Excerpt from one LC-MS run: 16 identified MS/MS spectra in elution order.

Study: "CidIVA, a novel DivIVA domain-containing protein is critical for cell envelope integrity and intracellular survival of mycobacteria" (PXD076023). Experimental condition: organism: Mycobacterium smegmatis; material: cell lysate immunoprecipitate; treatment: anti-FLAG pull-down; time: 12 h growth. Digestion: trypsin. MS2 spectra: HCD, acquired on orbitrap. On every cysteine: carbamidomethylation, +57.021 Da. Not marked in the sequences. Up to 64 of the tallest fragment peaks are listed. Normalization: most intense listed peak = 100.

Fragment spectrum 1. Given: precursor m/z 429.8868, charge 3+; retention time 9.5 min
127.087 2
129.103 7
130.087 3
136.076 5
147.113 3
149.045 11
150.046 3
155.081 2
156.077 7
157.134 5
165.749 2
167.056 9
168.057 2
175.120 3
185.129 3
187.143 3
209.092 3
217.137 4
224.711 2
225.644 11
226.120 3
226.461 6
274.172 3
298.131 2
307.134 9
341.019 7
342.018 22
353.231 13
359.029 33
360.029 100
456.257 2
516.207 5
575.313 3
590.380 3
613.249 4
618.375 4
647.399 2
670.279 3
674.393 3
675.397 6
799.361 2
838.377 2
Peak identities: y1 = 156.08, y5 = 516.21, y6^2+ = 307.13, y7 = 670.28, y9 = 838.38, b3 = 353.23, b4^2+ = 225.64, b5^2+ = 274.17, b6 = 618.38, b7 = 675.40, y6-18^2+ = 298.13, a6 = 590.38, a7 = 647.40, internal PAG = 226.12
Assignment: RPVPPAGPGSSEH (99%)
Mass error: +1.4 ppm

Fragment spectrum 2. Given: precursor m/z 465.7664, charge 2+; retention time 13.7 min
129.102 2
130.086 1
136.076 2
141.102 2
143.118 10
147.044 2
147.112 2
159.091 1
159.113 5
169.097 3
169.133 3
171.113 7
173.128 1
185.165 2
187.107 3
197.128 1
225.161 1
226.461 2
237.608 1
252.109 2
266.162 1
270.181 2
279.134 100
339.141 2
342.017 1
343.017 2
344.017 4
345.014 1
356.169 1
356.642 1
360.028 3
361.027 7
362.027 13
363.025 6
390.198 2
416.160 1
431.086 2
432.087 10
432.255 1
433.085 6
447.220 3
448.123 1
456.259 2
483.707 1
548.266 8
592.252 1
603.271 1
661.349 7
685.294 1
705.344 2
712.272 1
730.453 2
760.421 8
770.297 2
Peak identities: y1 = 147.11, y4 = 390.20, y5 = 447.22, y6 = 548.27, y7 = 661.35, y8 = 760.42, b2 = 171.11, b3 = 270.18, y1-18 = 129.10, y1-17 = 130.09, a2 = 143.12
Assignment: AVVLTGAGDK (98%)
Mass error: +0.1 ppm

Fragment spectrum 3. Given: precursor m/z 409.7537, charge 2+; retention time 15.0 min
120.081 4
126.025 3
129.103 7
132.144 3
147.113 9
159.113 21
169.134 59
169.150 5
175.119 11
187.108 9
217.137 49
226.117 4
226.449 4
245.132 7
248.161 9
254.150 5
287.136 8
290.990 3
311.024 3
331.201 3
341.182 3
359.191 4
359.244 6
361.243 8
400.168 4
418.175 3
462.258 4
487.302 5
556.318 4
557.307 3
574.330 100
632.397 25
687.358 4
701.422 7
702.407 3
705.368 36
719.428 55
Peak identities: y1 = 147.11, y2 = 248.16, y3 = 361.24, y6 = 632.40, y7 = 719.43, b2 = 187.11, y1-18 = 129.10, y7-18 = 701.42, y7-17 = 702.41, b3-18 = 226.12, a2 = 159.11, internal SGTI = 359.19
Assignment: VSGTILTK (98%)
Mass error: +2.4 ppm

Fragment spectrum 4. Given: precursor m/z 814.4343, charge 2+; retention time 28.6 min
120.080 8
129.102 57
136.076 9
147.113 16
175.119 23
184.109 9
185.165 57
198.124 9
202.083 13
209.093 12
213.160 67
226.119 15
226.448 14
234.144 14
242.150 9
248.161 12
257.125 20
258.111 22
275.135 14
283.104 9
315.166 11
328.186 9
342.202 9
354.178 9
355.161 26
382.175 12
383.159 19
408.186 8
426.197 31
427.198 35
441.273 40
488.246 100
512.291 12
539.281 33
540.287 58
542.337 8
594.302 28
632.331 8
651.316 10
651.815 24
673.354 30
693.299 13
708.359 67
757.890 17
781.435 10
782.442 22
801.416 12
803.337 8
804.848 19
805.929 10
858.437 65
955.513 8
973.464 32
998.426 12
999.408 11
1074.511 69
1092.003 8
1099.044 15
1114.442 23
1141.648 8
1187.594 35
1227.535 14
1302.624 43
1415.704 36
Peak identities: y1 = 175.12, y4 = 488.25, y6 = 673.35, y7 = 801.42, y8 = 858.44, y9 = 973.46, y10 = 1074.51, y11 = 1187.59, y11^2+ = 594.30, y12 = 1302.62, y12^2+ = 651.82, y13 = 1415.70, y13^2+ = 708.36, y14^2+ = 757.89, b2 = 213.16, b4 = 441.27, b9 = 955.51, a2 = 185.17, internal VLD = 328.19, internal LDL = 342.20
Assignment: IVLDLTDGQGKPSER (99%)
Mass error: -2.2 ppm

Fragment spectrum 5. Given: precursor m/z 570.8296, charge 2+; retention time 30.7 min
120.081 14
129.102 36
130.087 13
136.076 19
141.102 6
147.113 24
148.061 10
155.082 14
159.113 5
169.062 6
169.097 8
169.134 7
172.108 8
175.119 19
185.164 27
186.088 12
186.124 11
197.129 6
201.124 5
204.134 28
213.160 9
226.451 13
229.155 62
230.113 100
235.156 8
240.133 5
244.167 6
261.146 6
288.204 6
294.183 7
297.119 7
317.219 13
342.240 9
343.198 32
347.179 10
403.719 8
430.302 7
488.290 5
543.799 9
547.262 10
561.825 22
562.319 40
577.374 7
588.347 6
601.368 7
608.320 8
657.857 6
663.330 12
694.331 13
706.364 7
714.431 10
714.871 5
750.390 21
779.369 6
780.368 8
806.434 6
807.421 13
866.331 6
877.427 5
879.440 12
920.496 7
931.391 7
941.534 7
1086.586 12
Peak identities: y1 = 147.11, y2 = 204.13, y3 = 317.22, y4 = 430.30, y5 = 577.37, y6 = 714.43, y1-18 = 129.10, y1-17 = 130.09, y2-18 = 186.12, b3-17 = 297.12, b5-17 = 547.26, b6-17 = 694.33, b6-18^2+ = 347.18, b7-18 = 806.43, b7-17 = 807.42, b7-18^2+ = 403.72, b8-17 = 920.50, a2 = 172.11, prec-18^2+ = 561.83, prec-17^2+ = 562.32, immonium F = 120.08
Assignment: QANLHFIIGK (99%)
Mass error: -0.4 ppm

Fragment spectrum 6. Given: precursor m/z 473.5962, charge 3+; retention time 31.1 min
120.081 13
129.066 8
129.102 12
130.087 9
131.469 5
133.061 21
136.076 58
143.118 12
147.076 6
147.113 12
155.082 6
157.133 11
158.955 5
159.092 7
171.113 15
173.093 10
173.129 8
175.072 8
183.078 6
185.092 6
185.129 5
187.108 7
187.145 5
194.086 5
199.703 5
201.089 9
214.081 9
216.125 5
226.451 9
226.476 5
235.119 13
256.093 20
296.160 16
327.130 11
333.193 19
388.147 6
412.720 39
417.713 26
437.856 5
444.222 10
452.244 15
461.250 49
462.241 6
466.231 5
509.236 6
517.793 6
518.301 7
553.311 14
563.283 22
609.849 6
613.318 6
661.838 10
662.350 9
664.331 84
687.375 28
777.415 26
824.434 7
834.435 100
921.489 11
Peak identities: y7 = 687.38, y8 = 824.43, y8^2+ = 412.72, y9 = 921.49, y9^2+ = 461.25, y10^2+ = 517.79, y11^2+ = 553.31, y12^2+ = 609.85, b2 = 201.09, y6-17 = 613.32, y9-18^2+ = 452.24, b2-18 = 183.08, b3-18 = 296.16, a2 = 173.09
Assignment: EALALPHGAEAAIR (90%)
Mass error: -0.7 ppm

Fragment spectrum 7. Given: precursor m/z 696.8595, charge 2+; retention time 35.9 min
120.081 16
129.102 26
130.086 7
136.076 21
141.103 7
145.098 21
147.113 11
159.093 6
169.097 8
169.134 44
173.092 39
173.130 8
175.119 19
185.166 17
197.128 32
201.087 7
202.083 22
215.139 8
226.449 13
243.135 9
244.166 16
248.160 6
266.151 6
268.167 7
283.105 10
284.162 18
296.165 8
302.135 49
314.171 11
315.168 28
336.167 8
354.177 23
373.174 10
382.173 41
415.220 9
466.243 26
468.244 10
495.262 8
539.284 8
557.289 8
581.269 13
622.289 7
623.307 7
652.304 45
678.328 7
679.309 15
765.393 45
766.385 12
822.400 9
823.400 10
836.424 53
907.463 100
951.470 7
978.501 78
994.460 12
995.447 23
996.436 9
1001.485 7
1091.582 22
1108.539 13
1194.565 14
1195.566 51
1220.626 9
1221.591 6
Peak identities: y1 = 175.12, y3 = 466.24, y4 = 581.27, y5 = 652.30, y6 = 765.39, y7 = 836.42, y8 = 907.46, y9 = 978.50, y10 = 1091.58, y11 = 1220.63, b2 = 173.09, b3 = 302.14, b4 = 415.22, b6 = 557.29, b5-18 = 468.24, b6-18 = 539.28, a2 = 145.10, internal AE = 201.09, internal EL-28 = 215.14, internal EL = 243.14, internal AEL = 314.17, immonium Y = 136.08
Assignment: TAELAAAIADQYR (99%)
Mass error: -0.0 ppm

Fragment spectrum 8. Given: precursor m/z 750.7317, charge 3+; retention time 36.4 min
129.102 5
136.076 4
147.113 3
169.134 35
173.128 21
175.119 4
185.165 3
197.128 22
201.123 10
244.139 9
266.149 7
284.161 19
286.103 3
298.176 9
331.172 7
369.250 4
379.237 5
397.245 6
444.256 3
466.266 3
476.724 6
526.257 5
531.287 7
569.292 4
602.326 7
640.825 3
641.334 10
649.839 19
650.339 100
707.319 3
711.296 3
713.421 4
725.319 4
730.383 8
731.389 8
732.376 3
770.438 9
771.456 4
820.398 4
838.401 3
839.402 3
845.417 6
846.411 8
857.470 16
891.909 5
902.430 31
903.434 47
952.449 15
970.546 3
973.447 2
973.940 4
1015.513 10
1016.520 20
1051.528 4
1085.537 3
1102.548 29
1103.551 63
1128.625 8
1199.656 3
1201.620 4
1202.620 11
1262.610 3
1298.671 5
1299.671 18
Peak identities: y1 = 147.11, y6 = 713.42, y7 = 770.44, y8 = 857.47, y9 = 970.55, y11 = 1128.63, y12 = 1199.66, b8 = 725.32, b9 = 838.40, b10 = 952.45, b10^2+ = 476.72, b11 = 1051.53, b11^2+ = 526.26, b14^2+ = 640.83, y1-18 = 129.10, b8-18 = 707.32, b9-18 = 820.40, b14-18 = 1262.61, b9 isotope = 839.40
Assignment: AVHADGSSINVAGTLSGPQLVEK (90%)
Mass error: +3.6 ppm

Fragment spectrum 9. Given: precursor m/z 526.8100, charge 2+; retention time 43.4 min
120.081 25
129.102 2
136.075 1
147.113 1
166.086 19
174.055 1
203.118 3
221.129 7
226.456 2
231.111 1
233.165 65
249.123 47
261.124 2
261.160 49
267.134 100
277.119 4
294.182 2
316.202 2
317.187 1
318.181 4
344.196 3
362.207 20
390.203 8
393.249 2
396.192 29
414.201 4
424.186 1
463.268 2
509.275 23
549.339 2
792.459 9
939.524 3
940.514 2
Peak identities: y1 = 147.11, y2 = 294.18, y3 = 393.25, y5 = 549.34, y8 = 792.46, y9 = 939.52, b2 = 261.16, b3 = 318.18, y1-18 = 129.10, a2 = 233.17, immonium F = 120.08
Assignment: LFGSVGVVFK (99%)
Mass error: -1.1 ppm

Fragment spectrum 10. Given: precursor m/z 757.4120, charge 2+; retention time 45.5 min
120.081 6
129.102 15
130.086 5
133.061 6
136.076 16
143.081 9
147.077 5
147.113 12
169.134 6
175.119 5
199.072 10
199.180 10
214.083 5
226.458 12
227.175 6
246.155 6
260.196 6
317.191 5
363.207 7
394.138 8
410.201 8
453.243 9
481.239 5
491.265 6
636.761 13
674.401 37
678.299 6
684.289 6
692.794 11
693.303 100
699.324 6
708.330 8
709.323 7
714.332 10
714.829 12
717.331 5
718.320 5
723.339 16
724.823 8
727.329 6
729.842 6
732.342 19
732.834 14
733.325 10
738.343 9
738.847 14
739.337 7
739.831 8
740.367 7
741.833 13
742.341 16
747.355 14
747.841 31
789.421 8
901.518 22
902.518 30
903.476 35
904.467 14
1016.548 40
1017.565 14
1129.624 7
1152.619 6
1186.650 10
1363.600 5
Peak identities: y1 = 175.12, y2 = 246.16, y3 = 317.19, y6 = 674.40, y7 = 789.42, y8 = 903.48, y9 = 1016.55, y10 = 1129.62, y11 = 1186.65, b2 = 143.08, b6-17 = 481.24, immonium F = 120.08
Assignment: AAANGLLNDPLFAAR (99%)
Mass error: +3.0 ppm

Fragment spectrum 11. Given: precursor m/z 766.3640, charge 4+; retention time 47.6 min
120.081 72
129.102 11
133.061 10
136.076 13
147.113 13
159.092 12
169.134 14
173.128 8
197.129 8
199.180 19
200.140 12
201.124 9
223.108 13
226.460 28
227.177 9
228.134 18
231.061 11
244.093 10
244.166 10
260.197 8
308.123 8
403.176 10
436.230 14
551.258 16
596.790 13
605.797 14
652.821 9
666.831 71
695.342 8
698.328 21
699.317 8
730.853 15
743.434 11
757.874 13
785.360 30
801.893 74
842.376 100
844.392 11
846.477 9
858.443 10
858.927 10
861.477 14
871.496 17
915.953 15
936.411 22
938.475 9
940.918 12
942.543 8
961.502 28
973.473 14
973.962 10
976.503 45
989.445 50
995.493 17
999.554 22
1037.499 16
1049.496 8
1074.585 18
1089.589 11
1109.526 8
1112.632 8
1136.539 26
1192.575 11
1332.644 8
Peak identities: y3 = 436.23, y4 = 551.26, y5 = 698.33, y6 = 785.36, y7 = 842.38, y8 = 989.45, b2 = 228.13, b14^2+ = 695.34, b15^2+ = 730.85, b17^2+ = 801.89, b18^2+ = 858.44, b19^2+ = 915.95, b20^2+ = 973.47, b21^2+ = 1037.50, b16-17^2+ = 757.87, a2 = 200.14, internal LS-28 = 173.13, internal LS = 201.12, internal DD = 231.06, internal DQ = 244.09, immonium F = 120.08
Assignment: NLSPHGGDKPTGDLAAAIDDQFGSFDNFR (90%)
Mass error: +3.4 ppm

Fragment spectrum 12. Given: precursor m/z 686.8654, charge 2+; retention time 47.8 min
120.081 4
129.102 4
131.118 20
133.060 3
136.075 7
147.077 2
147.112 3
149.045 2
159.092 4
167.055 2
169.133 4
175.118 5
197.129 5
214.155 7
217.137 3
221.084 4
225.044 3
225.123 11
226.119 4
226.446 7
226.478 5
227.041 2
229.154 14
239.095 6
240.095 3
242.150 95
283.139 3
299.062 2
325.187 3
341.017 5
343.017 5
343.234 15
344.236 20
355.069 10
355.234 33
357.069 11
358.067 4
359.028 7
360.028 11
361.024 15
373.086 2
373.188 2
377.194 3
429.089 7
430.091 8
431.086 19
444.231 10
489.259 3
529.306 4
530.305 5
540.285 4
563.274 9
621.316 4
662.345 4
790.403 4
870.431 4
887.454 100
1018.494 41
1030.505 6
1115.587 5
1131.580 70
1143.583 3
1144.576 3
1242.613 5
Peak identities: y1 = 175.12, y3 = 377.19, y4 = 563.27, y5 = 662.35, y6 = 790.40, y7 = 887.45, y7^2+ = 444.23, y8 = 1018.49, y9 = 1131.58, b2 = 242.15, b3 = 355.23, y7-17 = 870.43, y10-17 = 1242.61, b2-17 = 225.12, a2 = 214.16, internal PQ = 226.12, internal PQV = 325.19, internal QIM = 373.19, immonium W = 159.09
Assignment: IQIMPQVWAMR (99%)
Mass error: +0.5 ppm

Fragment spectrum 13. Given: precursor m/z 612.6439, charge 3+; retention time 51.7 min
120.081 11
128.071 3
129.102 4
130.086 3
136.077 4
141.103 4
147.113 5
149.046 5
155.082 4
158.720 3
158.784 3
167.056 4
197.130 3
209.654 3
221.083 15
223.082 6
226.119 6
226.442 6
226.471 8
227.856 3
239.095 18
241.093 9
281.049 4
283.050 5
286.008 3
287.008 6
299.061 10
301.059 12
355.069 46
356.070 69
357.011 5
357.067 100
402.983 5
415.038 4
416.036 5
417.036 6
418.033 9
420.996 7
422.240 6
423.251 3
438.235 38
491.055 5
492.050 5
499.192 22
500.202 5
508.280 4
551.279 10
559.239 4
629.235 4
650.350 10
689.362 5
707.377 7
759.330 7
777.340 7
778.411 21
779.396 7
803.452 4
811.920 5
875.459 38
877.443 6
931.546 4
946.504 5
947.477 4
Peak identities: y1 = 147.11, y4 = 422.24, y5 = 551.28, y6 = 650.35, y8 = 778.41, y9 = 875.46, y9^2+ = 438.24, y10 = 946.50, b6 = 559.24, b8 = 777.34, y1-18 = 129.10, y1-17 = 130.09, b8-18 = 759.33, internal APG = 226.12, immonium F = 120.08
Assignment: GGDDTLFALAPGAVEFGAK (98%)
Mass error: -0.1 ppm

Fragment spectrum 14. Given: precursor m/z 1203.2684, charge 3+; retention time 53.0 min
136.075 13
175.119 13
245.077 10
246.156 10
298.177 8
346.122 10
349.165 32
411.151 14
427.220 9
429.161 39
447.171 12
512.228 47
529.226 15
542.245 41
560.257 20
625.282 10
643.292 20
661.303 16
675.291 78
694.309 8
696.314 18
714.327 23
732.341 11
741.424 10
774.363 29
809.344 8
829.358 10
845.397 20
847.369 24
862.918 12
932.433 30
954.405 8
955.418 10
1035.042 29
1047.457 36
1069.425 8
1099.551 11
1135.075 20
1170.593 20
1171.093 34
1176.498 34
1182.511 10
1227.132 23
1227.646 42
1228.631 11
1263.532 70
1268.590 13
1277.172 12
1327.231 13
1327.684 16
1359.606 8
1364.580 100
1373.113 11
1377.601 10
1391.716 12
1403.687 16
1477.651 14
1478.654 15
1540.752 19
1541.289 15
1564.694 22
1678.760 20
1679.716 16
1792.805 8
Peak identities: y1 = 175.12, y7 = 741.42, y11 = 1227.65, y20^2+ = 1035.04, y21^2+ = 1099.55, y22^2+ = 1135.08, y23^2+ = 1170.59, y24^2+ = 1227.13, y27^2+ = 1391.72, b5 = 529.23, y23^2+ isotope = 1171.09
Assignment: LADNDPSLETVLAAEPDLVTSASAHTFTPAVVAER (90%)
Mass error: -6.1 ppm

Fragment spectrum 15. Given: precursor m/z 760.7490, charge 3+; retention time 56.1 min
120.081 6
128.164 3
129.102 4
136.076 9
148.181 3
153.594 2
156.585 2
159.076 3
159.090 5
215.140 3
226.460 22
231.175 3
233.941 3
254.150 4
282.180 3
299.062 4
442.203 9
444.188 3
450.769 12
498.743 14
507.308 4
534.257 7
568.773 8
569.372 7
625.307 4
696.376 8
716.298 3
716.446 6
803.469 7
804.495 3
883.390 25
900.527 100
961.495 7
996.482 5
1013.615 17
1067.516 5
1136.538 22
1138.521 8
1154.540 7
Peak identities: y5 = 569.37, y6 = 716.45, y7 = 803.47, y8 = 900.53, y8^2+ = 450.77, y9 = 1013.62, y9^2+ = 507.31, b5 = 444.19, b10 = 883.39, b11 = 996.48, b12 = 1067.52, b13 = 1154.54, b13-18 = 1136.54, internal GT = 159.08, internal PAL = 282.18, immonium F = 120.08
Assignment: MPGGTPSSPALASILPSFPALLR (90%)
Mass error: -4.2 ppm

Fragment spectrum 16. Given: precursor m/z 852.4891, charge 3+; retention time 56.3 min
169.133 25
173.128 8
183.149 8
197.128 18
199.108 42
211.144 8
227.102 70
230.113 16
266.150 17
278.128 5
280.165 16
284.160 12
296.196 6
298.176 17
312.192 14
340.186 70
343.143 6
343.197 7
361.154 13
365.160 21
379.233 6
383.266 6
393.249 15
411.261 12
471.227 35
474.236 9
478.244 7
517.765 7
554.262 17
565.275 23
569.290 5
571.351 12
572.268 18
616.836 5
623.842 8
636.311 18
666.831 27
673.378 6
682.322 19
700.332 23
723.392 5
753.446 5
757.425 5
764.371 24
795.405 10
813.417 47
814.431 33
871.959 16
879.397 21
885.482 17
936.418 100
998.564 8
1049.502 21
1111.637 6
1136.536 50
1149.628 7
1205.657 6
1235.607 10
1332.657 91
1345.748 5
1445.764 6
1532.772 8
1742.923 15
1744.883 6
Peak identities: y5 = 571.35, y6 = 757.43, y8 = 885.48, y9 = 998.56, b12 = 1149.63, b14 = 1345.75
Assignment: VLPGAALQGNLDPVVLLAGWPVVEK (90%)
Mass error: -2.7 ppm